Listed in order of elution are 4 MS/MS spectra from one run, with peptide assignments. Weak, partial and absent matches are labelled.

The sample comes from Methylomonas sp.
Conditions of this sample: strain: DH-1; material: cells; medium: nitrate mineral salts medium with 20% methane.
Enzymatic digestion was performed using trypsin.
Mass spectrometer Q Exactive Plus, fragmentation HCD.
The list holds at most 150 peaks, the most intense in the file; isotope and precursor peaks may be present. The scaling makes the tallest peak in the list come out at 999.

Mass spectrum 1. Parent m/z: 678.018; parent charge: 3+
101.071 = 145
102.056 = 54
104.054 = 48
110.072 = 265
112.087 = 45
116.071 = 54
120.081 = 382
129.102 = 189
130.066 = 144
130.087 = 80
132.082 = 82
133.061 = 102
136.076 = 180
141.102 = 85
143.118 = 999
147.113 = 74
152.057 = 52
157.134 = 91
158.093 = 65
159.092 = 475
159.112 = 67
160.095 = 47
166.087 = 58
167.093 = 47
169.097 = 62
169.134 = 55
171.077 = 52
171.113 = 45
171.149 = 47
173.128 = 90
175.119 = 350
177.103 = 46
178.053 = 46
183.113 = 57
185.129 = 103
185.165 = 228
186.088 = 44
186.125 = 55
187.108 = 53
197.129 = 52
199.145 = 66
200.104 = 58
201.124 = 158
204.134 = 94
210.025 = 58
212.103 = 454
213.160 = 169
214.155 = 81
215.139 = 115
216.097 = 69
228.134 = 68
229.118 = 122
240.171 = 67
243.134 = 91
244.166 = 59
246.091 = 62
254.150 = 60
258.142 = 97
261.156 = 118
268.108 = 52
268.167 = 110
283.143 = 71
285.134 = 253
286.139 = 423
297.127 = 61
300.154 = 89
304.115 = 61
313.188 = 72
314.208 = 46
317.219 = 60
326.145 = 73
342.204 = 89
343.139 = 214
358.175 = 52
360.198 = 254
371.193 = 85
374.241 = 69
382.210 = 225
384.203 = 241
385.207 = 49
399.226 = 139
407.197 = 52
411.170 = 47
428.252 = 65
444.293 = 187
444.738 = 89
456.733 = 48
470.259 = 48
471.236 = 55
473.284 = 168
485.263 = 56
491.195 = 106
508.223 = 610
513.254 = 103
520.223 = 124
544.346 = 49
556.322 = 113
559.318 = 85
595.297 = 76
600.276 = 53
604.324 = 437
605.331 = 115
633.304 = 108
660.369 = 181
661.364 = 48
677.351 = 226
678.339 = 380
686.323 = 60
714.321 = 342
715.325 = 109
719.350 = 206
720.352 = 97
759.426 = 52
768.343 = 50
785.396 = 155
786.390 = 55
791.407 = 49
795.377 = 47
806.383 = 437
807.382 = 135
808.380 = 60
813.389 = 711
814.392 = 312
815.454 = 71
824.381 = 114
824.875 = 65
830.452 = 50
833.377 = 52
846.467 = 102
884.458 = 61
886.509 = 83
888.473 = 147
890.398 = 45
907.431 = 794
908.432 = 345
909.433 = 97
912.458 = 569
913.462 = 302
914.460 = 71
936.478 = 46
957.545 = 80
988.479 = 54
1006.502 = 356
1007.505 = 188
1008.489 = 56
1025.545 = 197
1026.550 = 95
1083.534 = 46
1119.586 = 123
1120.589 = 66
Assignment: FHVSEGGVVLVTSDMLGQR with an M+1 precursor
Match confidence: 99%
Could also be: none close
Mods: none
Molecular formula: C88H143N25O28S
Theoretical neutral mass: 2030.0255 Da
Matched intensity: 44%
Marked peaks: y1 at 175.119, y3 at 360.198, y4 at 473.284, y5 at 604.324, y6 at 719.350, y7 at 806.383, y8 at 907.431, y9 at 1006.502, y10 at 1119.586, b2 at 285.134, b3 at 384.203, b4 at 471.236, b5 at 600.276, b7 at 714.321, b8 at 813.389, b8++ at 407.197, b9 at 912.458, b9++ at 456.733, b10 at 1025.545, y1-NH3 at 158.093, y8-NH3 at 890.398, b8-H2O at 795.377, a7 at 686.323, a8 at 785.396, a9 at 884.458, internal TSD at 304.115, internal GGVV at 313.188, internal LVT at 314.208, immonium Q at 101.071, immonium E at 102.056, immonium M at 104.054, immonium H at 110.072, immonium R-NH3 at 112.087, immonium F at 120.081, b3 isotope at 385.207, y5 isotope at 605.331, b7 isotope at 715.325, y6 isotope at 720.352, y7 isotope at 807.382, y7 2nd isotope at 808.380, b8 isotope at 814.392, y8 isotope at 908.432, y8 2nd isotope at 909.433, b9 isotope at 913.462, b9 2nd isotope at 914.460, y9 isotope at 1007.505, b10 isotope at 1026.550, y10 isotope at 1120.589

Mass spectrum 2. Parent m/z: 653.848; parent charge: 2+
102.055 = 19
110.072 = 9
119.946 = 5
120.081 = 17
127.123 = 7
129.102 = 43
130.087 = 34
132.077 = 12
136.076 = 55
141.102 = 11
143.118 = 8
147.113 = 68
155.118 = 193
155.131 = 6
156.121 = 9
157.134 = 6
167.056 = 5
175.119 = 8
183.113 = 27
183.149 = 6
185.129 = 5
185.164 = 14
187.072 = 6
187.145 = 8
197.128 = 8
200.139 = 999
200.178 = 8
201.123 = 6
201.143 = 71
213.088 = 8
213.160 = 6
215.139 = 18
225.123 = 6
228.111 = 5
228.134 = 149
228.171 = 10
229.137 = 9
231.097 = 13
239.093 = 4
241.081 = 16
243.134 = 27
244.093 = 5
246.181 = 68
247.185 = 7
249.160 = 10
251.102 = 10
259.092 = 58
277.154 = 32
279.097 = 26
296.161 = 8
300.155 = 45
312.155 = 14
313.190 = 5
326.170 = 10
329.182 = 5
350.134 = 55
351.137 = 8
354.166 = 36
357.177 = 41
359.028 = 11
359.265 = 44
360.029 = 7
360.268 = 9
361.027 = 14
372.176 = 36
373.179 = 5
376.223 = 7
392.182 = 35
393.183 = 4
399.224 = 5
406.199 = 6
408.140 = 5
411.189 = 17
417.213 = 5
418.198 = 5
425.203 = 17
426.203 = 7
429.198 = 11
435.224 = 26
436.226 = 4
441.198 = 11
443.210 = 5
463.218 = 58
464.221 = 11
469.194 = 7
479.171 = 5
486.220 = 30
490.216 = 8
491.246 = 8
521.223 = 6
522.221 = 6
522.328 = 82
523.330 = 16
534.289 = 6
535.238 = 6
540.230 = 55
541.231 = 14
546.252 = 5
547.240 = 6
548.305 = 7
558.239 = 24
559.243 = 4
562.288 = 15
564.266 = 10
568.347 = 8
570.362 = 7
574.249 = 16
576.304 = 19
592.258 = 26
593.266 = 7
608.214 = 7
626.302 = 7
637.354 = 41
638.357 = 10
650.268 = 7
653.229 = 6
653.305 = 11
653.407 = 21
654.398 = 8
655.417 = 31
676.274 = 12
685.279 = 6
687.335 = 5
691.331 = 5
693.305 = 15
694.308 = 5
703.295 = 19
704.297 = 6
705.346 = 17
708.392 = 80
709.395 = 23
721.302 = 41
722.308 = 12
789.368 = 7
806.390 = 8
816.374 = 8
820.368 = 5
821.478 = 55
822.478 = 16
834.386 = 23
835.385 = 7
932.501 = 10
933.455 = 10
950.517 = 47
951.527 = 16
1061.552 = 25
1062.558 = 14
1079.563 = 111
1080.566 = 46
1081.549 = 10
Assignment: (+57.02)-GIEELADYLVK
Match confidence: 70%
Could also be: none close
Marked peaks: y1 at 147.113, y2 at 246.181, y3 at 359.265, y4 at 522.328, y5 at 637.354, y6 at 708.392, y7 at 821.478, y8 at 950.517, y9 at 1079.563, b2 at 228.134, b3 at 357.177, b4 at 486.220, y1-H2O at 129.102, y1-NH3 at 130.087, y2-H2O at 228.171, y8-H2O at 932.501, y9-H2O at 1061.552, a2 at 200.139, a3 at 329.182, internal LA-CO at 157.134, internal LA at 185.129, internal LV-CO at 185.164, internal AD at 187.072, internal LV at 213.160, internal IE-CO at 215.139, internal IE-H2O at 225.123, internal EE-CO at 231.097, internal EE-H2O at 241.081, internal IE at 243.134, internal YL-CO at 249.160, internal DY-CO at 251.102, internal EE at 259.092, internal YL at 277.154, internal DY at 279.097, internal LAD at 300.155, internal ADY at 350.134, internal IEE-H2O at 354.166, internal IEE at 372.176, internal YLV at 376.223, internal DYL at 392.182, internal ELAD at 429.198, internal EELA at 443.210, internal LADY at 463.218, internal DYLV at 491.246, immonium E at 102.055, immonium Y at 136.076, a2 isotope at 201.143, b2 isotope at 229.137, y2 isotope at 247.185, internal ADY isotope at 351.137, y3 isotope at 360.268, internal IEE isotope at 373.179, internal DYL isotope at 393.183, internal LADY isotope at 464.221, y4 isotope at 523.330, y5 isotope at 638.357, y6 isotope at 709.395, y7 isotope at 822.478, y8 isotope at 951.527, y9-H2O isotope at 1062.558, y9 isotope at 1080.566

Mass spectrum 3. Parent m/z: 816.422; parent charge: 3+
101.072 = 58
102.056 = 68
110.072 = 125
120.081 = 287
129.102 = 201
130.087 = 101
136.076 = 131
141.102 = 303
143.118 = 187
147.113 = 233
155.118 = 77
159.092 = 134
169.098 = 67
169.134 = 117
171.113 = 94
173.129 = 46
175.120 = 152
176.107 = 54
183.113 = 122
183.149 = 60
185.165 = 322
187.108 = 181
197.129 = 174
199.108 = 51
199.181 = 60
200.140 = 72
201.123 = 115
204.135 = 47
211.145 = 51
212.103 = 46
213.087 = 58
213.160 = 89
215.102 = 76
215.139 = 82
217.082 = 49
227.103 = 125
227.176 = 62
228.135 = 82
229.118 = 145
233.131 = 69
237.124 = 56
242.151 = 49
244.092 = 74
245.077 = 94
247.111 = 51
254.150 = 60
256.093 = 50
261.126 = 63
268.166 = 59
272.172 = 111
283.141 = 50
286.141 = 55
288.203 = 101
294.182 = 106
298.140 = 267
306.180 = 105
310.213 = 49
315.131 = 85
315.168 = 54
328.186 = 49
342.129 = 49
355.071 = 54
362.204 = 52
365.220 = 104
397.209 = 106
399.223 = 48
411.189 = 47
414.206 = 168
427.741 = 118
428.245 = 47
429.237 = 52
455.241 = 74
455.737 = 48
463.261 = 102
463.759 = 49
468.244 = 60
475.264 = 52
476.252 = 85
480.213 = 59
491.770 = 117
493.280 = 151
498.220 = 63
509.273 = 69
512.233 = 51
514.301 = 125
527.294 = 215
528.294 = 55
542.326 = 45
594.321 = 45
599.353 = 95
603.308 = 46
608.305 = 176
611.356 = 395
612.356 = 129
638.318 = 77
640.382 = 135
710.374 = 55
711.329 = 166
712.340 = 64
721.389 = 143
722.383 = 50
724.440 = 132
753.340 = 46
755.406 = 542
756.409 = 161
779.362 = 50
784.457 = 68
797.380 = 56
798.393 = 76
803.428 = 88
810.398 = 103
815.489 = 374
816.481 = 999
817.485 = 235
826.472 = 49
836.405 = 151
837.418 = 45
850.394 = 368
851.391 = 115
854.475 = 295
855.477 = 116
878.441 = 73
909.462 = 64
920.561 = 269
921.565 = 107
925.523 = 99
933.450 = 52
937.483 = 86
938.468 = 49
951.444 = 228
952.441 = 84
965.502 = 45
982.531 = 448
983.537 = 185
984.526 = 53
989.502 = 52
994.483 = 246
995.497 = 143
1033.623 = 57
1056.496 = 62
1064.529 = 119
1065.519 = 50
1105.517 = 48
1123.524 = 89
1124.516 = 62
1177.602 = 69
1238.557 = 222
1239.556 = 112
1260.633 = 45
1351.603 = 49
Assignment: DVPEAIAGADVVMILTPDEFQSK with an M+2 precursor
Match confidence: 90%
Could also be: none close
Mods: none
Molecular formula: C108H173N25O37S
Theoretical neutral mass: 2444.2145 Da
Matched intensity: 14%
Protein: Ketol-acid reductoisomerase (NADP(+)) (ilvC, A0A177M0X4)
Marked peaks: y1 at 147.113, y3 at 362.204, y4 at 509.273, y5 at 638.318, y6 at 753.340, y7 at 850.394, y8 at 951.444, y9 at 1064.529, y10 at 1177.602, b2 at 215.102, b5 at 512.233, y1-H2O at 129.102, y1-NH3 at 130.087, a2 at 187.108, immonium Q at 101.072, immonium E at 102.056, immonium F at 120.081, y7 isotope at 851.391, y8 isotope at 952.441

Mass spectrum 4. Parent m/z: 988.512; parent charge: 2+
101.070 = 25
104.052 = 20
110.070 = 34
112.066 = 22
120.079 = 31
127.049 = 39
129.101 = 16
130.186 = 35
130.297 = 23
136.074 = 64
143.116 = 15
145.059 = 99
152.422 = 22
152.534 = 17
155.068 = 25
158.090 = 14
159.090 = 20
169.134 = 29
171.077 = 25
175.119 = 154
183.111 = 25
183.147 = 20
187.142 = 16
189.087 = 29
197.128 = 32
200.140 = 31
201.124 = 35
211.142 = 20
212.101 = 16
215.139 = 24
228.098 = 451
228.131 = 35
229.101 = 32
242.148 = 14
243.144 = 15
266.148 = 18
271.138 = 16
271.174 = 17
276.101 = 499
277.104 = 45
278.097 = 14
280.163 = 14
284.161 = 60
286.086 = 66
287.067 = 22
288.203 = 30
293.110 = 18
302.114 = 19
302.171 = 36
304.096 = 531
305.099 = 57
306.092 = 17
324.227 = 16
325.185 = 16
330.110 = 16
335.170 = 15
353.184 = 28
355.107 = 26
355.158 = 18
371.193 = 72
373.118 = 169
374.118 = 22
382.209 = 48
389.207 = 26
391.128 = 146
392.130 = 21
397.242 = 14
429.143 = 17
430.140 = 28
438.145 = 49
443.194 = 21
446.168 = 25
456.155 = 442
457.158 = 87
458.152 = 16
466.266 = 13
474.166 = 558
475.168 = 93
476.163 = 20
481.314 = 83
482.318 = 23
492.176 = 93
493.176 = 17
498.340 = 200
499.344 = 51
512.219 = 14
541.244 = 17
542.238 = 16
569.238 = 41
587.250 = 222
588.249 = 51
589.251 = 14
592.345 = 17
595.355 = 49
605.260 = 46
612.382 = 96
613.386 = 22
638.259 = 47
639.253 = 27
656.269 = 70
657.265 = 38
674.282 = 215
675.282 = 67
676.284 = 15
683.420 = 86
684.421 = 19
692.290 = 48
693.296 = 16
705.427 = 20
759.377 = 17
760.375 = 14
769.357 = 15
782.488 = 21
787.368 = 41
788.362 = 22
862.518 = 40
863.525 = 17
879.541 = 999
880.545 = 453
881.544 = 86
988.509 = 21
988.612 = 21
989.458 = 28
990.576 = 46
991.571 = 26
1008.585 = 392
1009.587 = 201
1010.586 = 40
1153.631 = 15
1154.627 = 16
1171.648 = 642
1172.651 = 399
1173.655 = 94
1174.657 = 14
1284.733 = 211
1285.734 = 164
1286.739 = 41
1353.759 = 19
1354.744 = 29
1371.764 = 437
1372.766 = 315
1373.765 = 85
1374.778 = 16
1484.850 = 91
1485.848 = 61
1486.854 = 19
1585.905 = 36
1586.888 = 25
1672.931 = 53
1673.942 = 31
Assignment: (+57.02)-DMSTLSLYEPVANPLLR
Match confidence: 60%
Could also be: DM(+57.02)STLSLYEPVANPLLR (confidence 10%)
Marked peaks under the best match: y1 at 175.119, y2 at 288.203, y4 at 498.340, y5 at 612.382, y6 at 683.420, y7 at 782.488, y8 at 879.541, y9 at 1008.585, y10 at 1171.648, y11 at 1284.733, y12 at 1371.764, y13 at 1484.850, y14 at 1585.905, y15 at 1672.931, b2 at 304.096, b3 at 391.128, b4 at 492.176, b5 at 605.260, b6 at 692.290, y1-NH3 at 158.090, y2-NH3 at 271.174, y4-NH3 at 481.314, y5-NH3 at 595.355, y8-NH3 at 862.518, y9-H2O at 990.576, y10-H2O at 1153.631, y10-NH3 at 1154.627, y12-H2O at 1353.759, y12-NH3 at 1354.744, b2-H2O at 286.086, b3-H2O at 373.118, b4-H2O at 474.166, b5-H2O at 587.250, b6-H2O at 674.282, b7-H2O at 787.368, a1 at 145.059, a2 at 276.101, parent++ at 988.509, internal PV-CO at 169.134, internal ST-H2O at 171.077, internal ST at 189.087, internal PV at 197.128, internal LS at 201.124, internal PL at 211.142, internal NP at 212.101, internal TL at 215.139, internal STL-H2O at 284.161, internal STL at 302.171, internal PLL at 324.227, internal NPL at 325.185, internal PVAN at 382.209, internal PVANPL at 592.345, immonium M at 104.052, immonium Y at 136.074, a2 isotope at 277.104, b2 isotope at 305.099, b3-H2O isotope at 374.118, b3 isotope at 392.130, b4-H2O isotope at 475.168, y4-NH3 isotope at 482.318, b4 isotope at 493.176, y4 isotope at 499.344, b5-H2O isotope at 588.249, b5-H2O 2nd isotope at 589.251, y5 isotope at 613.386, b6-H2O isotope at 675.282, b6-H2O 2nd isotope at 676.284, y6 isotope at 684.421, b6 isotope at 693.296, y8-NH3 isotope at 863.525, y8 isotope at 880.545, y8 2nd isotope at 881.544, y9-H2O isotope at 991.571, y9 isotope at 1009.587, y9 2nd isotope at 1010.586, y10 isotope at 1172.651, y10 2nd isotope at 1173.655, y10 3rd isotope at 1174.657, y11 isotope at 1285.734, y11 2nd isotope at 1286.739, y12 isotope at 1372.766, y12 2nd isotope at 1373.765, y12 3rd isotope at 1374.778, y13 isotope at 1485.848, y13 2nd isotope at 1486.854, y15 isotope at 1673.942